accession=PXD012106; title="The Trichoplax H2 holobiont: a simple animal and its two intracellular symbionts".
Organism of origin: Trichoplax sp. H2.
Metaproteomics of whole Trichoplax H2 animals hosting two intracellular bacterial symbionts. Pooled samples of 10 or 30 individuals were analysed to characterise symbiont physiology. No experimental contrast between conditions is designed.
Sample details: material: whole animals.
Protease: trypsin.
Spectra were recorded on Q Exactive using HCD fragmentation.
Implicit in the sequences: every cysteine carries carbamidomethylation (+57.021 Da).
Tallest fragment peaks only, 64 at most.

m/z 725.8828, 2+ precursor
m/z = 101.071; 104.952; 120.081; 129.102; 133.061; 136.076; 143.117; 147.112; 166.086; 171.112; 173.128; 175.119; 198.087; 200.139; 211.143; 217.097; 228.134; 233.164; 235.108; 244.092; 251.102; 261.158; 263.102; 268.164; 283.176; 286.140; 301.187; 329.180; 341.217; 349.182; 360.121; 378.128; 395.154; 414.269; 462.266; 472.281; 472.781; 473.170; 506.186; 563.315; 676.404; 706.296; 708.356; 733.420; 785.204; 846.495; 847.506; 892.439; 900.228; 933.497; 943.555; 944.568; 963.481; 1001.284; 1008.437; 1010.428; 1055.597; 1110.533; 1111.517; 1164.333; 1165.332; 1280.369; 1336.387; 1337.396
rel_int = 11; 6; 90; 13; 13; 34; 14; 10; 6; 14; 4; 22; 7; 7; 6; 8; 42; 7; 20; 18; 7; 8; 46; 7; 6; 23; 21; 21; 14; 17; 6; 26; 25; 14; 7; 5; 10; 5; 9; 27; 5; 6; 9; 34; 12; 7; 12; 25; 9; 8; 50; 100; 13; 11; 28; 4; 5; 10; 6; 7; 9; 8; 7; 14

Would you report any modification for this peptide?
No, there is none to report.

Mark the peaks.
mz,ion
120.081,Imm-F
129.102,y1-H2O
136.076,Imm-Y
147.112,y1
200.139,a2
228.134,b2
341.217,b3
708.356,y6
892.439,y8
963.481,y9
1110.533,y10

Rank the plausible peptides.
INLFAPSPETYAK (confidence 99%)
Likely also present: FDDQPLGITISSR/2 at m/z 724.87, with y1 175.119, b2 263.102, y3 349.182, b3 378.128, y4 462.266, b4 506.186, y5 563.315, y7 733.420, y9 943.555